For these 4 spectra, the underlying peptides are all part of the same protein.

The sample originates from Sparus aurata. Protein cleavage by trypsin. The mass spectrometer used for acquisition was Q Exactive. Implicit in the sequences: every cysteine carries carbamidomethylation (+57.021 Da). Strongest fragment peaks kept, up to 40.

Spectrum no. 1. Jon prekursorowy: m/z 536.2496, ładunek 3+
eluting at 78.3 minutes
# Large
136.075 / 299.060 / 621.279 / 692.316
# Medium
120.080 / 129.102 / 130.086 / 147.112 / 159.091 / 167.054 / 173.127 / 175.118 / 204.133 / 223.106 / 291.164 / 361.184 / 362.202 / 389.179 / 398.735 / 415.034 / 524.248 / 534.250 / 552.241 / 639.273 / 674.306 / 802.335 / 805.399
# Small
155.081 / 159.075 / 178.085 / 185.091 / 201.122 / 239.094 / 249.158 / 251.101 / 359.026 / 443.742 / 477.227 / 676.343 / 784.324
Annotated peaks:
| m/z | ion |
|---|---|
| 147.11 | y1 +K |
| 204.13 | y2 +G |
| 291.16 | y3 +S |
| 362.20 | y4 +A |
| 477.23 | y5 +D |
| 534.25 | y6 +G |
| 621.28 | y7 +S |
| 692.32 | y8 +A |
| 805.40 | y9 +I |
| 251.10 | b2 +YS |
| 639.27 | b6 |
| 802.34 | b7 +Y |
| 129.10 | y1-H2O |
| 130.09 | y1-NH3 |
| 674.31 | y8-H2O |
| 784.32 | b7-H2O |
| 223.11 | a2 |
| 159.08 | internal AS |
| 185.09 | internal SP |
| 389.18 | internal PSGF |
| 552.24 | internal PSGFY |
| 120.08 | immonium F |
| 136.08 | immonium Y |
Assignment: YSPSGFYIASGDASGK
ID confidence: 0.99
Could also be: n/a

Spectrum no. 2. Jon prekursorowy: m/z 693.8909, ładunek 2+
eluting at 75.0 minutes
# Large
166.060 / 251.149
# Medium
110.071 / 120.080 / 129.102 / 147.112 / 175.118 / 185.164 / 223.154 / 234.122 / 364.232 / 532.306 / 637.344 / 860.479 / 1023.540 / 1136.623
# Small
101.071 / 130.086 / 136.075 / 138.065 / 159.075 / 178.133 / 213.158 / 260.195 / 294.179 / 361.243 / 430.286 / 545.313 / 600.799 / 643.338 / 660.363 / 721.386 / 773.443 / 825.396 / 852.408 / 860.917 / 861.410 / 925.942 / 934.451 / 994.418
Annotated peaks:
| m/z | ion |
|---|---|
| 147.11 | y1 +K |
| 260.20 | y2 +L |
| 361.24 | y3 +T |
| 532.31 | y5 +GN |
| 660.36 | y6 +Q |
| 773.44 | y7 +I |
| 860.48 | y8 +S |
| 1023.54 | y9 +Y |
| 1136.62 | y10 +L |
| 637.34 | y11^2 +H |
| 251.15 | b2 +IH |
| 364.23 | b3 +L |
| 129.10 | y1-H2O |
| 130.09 | y1-NH3 |
| 643.34 | y6-NH3 |
| 223.15 | a2 |
| 101.07 | immonium Q |
| 110.07 | immonium H |
| 136.08 | immonium Y |
Assignment: IHLYSIQGNTLK
ID confidence: 0.99
Could also be: n/a

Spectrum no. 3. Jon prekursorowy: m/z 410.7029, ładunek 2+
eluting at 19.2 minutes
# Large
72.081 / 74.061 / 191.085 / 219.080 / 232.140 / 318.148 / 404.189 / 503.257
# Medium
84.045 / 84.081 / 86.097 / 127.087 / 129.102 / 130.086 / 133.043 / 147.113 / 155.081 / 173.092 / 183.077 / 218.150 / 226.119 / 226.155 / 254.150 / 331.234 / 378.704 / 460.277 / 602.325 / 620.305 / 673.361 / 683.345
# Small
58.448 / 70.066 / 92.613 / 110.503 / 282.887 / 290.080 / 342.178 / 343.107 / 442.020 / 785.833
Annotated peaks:
| m/z | ion |
|---|---|
| 232.14 | y2 +GR |
| 404.19 | y4 +GD |
| 503.26 | y5 +V |
| 602.33 | y6 +V |
| 673.36 | y7 +A |
| 219.08 | b2 +M[+15.9949]A |
| 318.15 | b3 +V |
| 155.08 | b2-CH4SO |
| 254.15 | b3-CH4SO |
| 191.09 | a2 |
| 378.70 | precursor-CH4SO^2 |
| 72.08 | immonium V |
Assignment: M[+15.9949]AVVGDGR
ID confidence: 0.99
Could also be: n/a

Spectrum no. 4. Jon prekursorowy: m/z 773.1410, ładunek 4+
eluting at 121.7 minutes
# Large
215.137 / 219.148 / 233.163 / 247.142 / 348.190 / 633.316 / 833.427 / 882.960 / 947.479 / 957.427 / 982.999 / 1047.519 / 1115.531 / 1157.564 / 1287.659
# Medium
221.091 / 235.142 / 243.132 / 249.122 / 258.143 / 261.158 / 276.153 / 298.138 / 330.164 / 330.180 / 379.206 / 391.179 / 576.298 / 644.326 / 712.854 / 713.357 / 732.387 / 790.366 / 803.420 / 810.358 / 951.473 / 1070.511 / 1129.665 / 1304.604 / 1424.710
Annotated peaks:
| m/z | ion |
|---|---|
| 276.15 | y2 +EK |
| 391.18 | y3 +D |
| 633.32 | y6 +GGK |
| 732.39 | y7 +V |
| 803.42 | y8 +A |
| 644.33 | y14^2 |
| 712.85 | y15^2 +H |
| 882.96 | y19^2 |
| 947.48 | y20^2 +E |
| 983.00 | y21^2 +A |
| 1047.52 | y22^2 +E |
| 1157.56 | y24^2 +GY |
| 247.14 | b2 +VF |
| 348.19 | b3 +T |
| 576.30 | b5 +LD |
| 833.43 | b8 +SLG |
| 258.14 | y2-H2O |
| 330.18 | b3-H2O |
| 219.15 | a2 |
| 215.14 | internal TL |
| 221.09 | internal GY |
| 249.12 | internal FT |
| 330.16 | internal TLD |
| 379.21 | internal GAIH |
| 713.36 | y15^2 iso1 |
Assignment: VFTLDSLGYEAEVGAIHPGGTTAAVGGKDEK
ID confidence: 0.99
Could also be: n/a

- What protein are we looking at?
  WD repeat domain 1 (WDR1, A0A671UFB5).

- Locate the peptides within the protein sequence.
  YSPSGFYIASGDASGK (67-82), MAVVGDGR (118-125), VFTLDSLGYEAEVGAIHPGGTTAAVGGKDEK (440-470), IHLYSIQGNTLK (471-482).

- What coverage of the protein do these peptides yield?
  Sequence coverage is 11% (67 of 610 residues).